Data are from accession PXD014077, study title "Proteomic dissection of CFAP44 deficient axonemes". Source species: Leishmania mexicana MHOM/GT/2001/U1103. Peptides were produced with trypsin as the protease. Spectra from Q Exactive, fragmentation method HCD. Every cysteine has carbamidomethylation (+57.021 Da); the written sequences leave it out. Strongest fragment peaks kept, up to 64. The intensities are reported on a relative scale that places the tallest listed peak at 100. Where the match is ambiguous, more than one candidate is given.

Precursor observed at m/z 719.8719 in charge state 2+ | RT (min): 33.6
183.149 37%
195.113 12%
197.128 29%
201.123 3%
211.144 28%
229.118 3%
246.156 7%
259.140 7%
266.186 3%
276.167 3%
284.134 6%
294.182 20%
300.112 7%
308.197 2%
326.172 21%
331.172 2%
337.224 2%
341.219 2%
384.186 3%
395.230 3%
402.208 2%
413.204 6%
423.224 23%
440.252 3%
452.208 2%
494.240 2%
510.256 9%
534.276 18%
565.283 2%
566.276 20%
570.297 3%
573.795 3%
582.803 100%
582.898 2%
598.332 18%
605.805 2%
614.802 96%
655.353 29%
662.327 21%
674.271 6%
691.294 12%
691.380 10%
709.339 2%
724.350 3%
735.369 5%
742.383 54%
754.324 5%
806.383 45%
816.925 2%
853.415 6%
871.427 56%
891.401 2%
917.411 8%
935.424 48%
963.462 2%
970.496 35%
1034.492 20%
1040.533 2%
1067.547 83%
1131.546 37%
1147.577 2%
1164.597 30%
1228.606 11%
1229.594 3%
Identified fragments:
- 276.167: y2
- 494.240: y4
- 662.327: y6
- 806.383: y8
- 935.424: y9
- 1034.492: y10
- 1131.546: y11
- 566.276: y11(2+)
- 1228.606: y12
- 614.802: y12(2+)
- 211.144: b2
- 308.197: b3
- 259.140: y2-NH3
- 598.332: y6-CH4SO
- 655.353: y7-CH4SO
- 742.383: y8-CH4SO
- 871.427: y9-CH4SO
- 917.411: y9-H2O
- 970.496: y10-CH4SO
- 1067.547: y11-CH4SO
- 534.276: y11-CH4SO(2+)
- 1164.597: y12-CH4SO
- 582.803: y12-CH4SO(2+)
- 183.149: a2
- 294.182: internal PPV
- 326.172: internal PVE
- 413.204: internal PVES
- 423.224: internal PPVE
- 510.256: internal PPVES
Top hit: PLPPVESGPAAM[Oxidation]TR
ID confidence: 0.99
Calculated monoisotopic mass: 1437.7286 Da; Precursor error: +0.4 ppm; Share of listed intensity explained: 84%; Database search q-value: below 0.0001; Species: Leishmania mexicana